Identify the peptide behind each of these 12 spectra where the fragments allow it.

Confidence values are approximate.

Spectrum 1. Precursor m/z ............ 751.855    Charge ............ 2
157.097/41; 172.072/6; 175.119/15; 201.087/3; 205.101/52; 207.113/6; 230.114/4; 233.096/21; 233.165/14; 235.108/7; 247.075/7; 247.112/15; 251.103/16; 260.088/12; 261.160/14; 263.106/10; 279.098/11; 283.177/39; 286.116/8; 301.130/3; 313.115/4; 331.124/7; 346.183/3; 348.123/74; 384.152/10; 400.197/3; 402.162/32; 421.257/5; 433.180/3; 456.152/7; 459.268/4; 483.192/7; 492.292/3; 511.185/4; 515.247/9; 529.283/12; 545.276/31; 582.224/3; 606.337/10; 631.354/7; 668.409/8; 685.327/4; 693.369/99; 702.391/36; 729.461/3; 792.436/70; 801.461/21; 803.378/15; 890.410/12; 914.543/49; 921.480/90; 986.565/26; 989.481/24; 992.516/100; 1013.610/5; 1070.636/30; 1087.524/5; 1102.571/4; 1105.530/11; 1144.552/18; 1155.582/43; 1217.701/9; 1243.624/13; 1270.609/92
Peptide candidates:
1. TMDYAEVSNAFVR, 90%
Chemical formula: C65H99N17O22S
Monoisotopic mass: 1501.6871 Da
Interpreted peaks: 175.119: y1; 201.087: internal AE; 205.101: a2; 207.113: internal YA-CO; 233.096: b2; 235.108: internal YA; 247.075: internal MD; 251.103: internal DY-CO; 279.098: internal DY; 348.123: b3; 421.257: y3; 483.192: a4; 492.292: y4; 511.185: b4; 582.224: b5; 606.337: y5; 693.369: y6; 792.436: y7; 921.480: y8; 992.516: y9; 1155.582: y10; 1270.609: y11

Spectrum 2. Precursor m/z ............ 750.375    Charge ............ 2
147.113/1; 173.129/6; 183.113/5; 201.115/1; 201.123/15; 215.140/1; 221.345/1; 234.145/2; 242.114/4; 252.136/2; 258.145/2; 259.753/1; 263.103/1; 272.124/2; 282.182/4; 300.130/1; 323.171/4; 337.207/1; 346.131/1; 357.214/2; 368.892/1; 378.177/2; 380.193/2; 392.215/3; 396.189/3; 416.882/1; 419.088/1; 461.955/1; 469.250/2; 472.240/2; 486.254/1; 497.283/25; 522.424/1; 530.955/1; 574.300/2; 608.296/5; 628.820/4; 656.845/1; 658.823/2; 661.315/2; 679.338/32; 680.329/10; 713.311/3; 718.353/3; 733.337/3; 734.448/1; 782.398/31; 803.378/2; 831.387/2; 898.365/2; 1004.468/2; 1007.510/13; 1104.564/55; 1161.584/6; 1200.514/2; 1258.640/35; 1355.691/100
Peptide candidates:
1. SGPPGPPGAPGMPPGGR(me), 35%
Interpreted peaks: 242.114: b3; 252.136: internal GPP; 323.171: internal PPGA; 378.177: b5-H2O; 380.193: internal PGAPG; 396.189: b5; 497.283: y5; 718.353: b9; 782.398: y8; 1007.510: y11; 1104.564: y12; 1161.584: y13; 1258.640: y14; 1355.691: y15

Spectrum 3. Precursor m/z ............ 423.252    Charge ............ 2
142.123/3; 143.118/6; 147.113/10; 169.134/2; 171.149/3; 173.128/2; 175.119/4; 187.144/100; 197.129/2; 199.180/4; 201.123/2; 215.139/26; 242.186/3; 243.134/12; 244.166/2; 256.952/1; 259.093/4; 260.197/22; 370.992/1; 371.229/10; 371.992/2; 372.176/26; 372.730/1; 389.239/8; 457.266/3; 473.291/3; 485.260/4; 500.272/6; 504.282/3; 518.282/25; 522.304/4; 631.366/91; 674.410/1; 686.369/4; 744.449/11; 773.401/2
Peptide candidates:
1. TLIEELK, 50%
2. TLLEEIK, 50%
Interpreted peaks (first sequence): 147.113: y1; 187.144: a2; 197.129: b2-H2O; 215.139: b2; 242.186: y2-H2O; 243.134: internal IE; 259.093: internal EE; 260.197: y2; 371.229: y3-H2O; 372.176: internal IEE; 372.730: y6^2; 389.239: y3; 457.266: b4; 485.260: internal LIEE; 500.272: y4-H2O; 518.282: y4; 631.366: y5; 744.449: y6

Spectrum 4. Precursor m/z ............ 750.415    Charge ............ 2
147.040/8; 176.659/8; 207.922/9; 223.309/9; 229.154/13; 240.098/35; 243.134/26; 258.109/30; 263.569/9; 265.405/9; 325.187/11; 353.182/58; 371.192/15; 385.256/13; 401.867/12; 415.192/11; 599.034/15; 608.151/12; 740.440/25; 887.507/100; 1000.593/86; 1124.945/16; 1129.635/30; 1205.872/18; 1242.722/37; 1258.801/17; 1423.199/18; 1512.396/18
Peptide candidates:
1. EQLELFQNIRPL, 99%
Chemical formula: C68H110N18O20
Monoisotopic mass: 1498.8144 Da
Interpreted peaks: 229.154: y2; 240.098: b2-H2O; 243.134: internal LE; 258.109: b2; 353.182: b3-H2O; 371.192: b3; 385.256: y3; 740.440: y6; 887.507: y7; 1000.593: y8; 1129.635: y9; 1242.722: y10

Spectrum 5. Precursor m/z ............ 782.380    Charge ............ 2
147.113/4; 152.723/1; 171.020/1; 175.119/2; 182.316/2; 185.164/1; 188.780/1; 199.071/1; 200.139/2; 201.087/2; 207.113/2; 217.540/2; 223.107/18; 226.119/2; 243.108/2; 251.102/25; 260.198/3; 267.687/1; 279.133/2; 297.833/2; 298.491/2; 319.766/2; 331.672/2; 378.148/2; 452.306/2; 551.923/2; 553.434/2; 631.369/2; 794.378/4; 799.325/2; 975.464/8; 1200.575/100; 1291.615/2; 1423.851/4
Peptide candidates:
1. SYLPQNDDELELK, 99%
Chemical formula: C68H106N16O26
Monoisotopic mass: 1562.7464 Da
Interpreted peaks: 147.113: y1; 223.107: a2; 226.119: internal PQ; 243.108: internal QN; 251.102: b2; 260.198: y2; 631.369: y5; 975.464: y8; 1200.575: y10

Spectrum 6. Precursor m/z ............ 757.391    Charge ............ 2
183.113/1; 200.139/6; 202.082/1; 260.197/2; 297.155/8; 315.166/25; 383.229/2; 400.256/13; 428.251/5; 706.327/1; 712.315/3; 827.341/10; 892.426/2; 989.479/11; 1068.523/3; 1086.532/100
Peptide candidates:
1. LSNIPPSVSEDDLK, 90%
Chemical formula: C65H108N16O25
Monoisotopic mass: 1512.7672 Da
Interpreted peaks: 183.113: b2-H2O; 202.082: internal SN; 260.197: y2; 297.155: b3-H2O; 315.166: b3; 400.256: a4; 428.251: b4; 706.327: y6; 892.426: y8; 989.479: y9; 1068.523: y10-H2O; 1086.532: y10

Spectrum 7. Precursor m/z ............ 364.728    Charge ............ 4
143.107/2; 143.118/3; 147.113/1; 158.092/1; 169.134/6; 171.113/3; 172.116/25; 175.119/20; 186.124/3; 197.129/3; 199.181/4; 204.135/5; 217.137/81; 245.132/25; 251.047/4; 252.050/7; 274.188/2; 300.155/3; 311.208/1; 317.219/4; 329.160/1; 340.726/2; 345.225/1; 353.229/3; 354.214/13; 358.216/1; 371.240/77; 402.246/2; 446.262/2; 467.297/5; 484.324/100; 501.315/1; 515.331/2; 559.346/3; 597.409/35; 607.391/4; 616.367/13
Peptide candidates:
1. LRTLLQLKWQR via the M+1 peak, 60%
Interpreted peaks: 158.092: y1-NH3; 175.119: y1; 186.124: b3^2; 245.132: y3^2; 353.229: b3-H2O; 354.214: b3-NH3; 371.240: b3; 467.297: b4-NH3; 484.324: b4; 597.409: b5

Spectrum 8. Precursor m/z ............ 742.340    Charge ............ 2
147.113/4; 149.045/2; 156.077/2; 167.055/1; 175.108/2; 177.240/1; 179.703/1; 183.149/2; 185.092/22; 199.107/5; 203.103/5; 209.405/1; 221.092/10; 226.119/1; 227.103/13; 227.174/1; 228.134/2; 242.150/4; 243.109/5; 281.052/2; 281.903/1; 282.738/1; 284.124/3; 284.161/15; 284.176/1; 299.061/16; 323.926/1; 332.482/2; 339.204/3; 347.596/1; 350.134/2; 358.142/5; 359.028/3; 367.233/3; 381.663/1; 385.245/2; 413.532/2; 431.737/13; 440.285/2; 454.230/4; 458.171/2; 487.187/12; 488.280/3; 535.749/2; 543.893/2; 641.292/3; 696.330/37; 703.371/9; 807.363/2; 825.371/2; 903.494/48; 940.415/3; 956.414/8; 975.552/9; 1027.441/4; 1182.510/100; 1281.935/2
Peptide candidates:
1. TTVPEMEPLQDSH, 99%
Chemical formula: C62H98N16O24S
Monoisotopic mass: 1482.6661 Da
Interpreted peaks: 156.077: y1; 175.108: a2; 185.092: b2-H2O; 199.107: internal PE-CO; 203.103: b2; 227.103: internal PE; 242.150: internal LQ; 243.109: y2; 284.161: b3-H2O; 339.204: internal PLQ; 358.142: internal PEM; 454.230: internal PLQD; 487.187: internal PEME; 641.292: y11^2; 696.330: y6; 807.363: y7-H2O; 825.371: y7; 956.414: y8; 1182.510: y10

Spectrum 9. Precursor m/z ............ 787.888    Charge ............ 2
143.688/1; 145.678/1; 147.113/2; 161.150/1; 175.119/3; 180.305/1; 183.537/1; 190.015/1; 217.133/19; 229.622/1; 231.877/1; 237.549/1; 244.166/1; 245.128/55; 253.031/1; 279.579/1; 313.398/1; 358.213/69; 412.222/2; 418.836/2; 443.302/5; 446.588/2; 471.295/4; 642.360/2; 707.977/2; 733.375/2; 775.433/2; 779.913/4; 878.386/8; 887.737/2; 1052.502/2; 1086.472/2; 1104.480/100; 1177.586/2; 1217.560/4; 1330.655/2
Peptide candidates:
1. PFIIPEGASGNSEEK, 90%
Chemical formula: C69H107N17O25
Monoisotopic mass: 1573.7624 Da
Interpreted peaks: 147.113: y1; 217.133: a2; 245.128: b2; 358.213: b3; 443.302: a4; 471.295: b4; 878.386: y9; 1086.472: y11-H2O; 1104.480: y11; 1217.560: y12; 1330.655: y13

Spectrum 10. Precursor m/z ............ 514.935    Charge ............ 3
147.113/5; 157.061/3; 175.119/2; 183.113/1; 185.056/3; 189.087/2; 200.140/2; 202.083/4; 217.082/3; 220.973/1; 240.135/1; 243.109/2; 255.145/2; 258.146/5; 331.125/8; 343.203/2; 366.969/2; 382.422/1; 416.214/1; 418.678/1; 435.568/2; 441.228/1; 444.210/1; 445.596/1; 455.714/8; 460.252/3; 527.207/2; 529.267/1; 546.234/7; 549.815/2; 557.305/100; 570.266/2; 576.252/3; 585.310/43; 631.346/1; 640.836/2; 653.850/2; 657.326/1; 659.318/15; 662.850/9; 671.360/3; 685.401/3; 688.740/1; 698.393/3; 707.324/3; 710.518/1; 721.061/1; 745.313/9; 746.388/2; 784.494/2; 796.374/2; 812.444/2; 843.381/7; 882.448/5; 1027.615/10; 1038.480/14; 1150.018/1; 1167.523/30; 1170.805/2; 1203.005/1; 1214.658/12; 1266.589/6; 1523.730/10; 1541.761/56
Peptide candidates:
1. SNQ(deam)NGKDLKPSTPR, 55%
2. SNQN(deam)GKDLKPSTPR, 45%
Interpreted peaks (first sequence): 175.119: y1; 185.056: b2-NH3; 202.083: b2; 255.145: y2-NH3; 331.125: b3; 343.203: y6^2; 460.252: y4; 549.815: y10^2; 557.305: y5; 662.850: y12-NH3^2; 671.360: y12^2; 685.401: y6; 745.313: b7

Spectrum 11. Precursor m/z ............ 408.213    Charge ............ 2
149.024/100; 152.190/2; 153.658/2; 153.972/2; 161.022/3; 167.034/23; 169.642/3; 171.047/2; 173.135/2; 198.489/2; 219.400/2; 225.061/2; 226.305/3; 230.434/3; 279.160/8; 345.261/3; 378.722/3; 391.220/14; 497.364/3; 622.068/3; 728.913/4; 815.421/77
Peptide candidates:
1. HRMISTA, 45%
Interpreted peaks: 391.220: y4; 815.421: precursor

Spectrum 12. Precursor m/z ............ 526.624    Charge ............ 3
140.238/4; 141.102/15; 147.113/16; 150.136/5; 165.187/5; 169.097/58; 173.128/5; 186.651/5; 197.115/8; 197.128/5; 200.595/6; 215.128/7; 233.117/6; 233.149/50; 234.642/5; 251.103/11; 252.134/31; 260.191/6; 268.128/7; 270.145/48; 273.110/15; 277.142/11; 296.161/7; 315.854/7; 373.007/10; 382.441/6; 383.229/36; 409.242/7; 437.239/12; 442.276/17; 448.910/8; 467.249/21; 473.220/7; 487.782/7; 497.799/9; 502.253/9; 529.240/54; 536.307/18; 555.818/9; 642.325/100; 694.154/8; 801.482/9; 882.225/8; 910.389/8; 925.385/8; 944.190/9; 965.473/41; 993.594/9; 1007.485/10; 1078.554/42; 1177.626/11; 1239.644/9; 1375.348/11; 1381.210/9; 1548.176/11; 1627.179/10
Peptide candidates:
1. DYLHLPPEIVPATL, 90%
Chemical formula: C75H116N16O21
Monoisotopic mass: 1576.8501 Da
Interpreted peaks: 233.149: y2; 251.103: a2; 252.134: internal PAT-H2O; 270.145: internal PAT; 383.229: y4-H2O; 437.239: internal LPPE; 529.240: b4; 536.307: internal PPEIV; 642.325: b5; 965.473: b8; 1078.554: b9; 1177.626: b10

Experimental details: Source species: Mus musculus. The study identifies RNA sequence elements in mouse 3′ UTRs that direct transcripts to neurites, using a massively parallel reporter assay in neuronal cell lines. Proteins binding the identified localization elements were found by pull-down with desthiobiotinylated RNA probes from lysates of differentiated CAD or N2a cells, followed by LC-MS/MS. Protein digestion was performed with trypsin. The spectra were recorded on Q Exactive HF. Peaks come from MaxQuant's processed lists, in which most multiply charged fragments are given as 1+.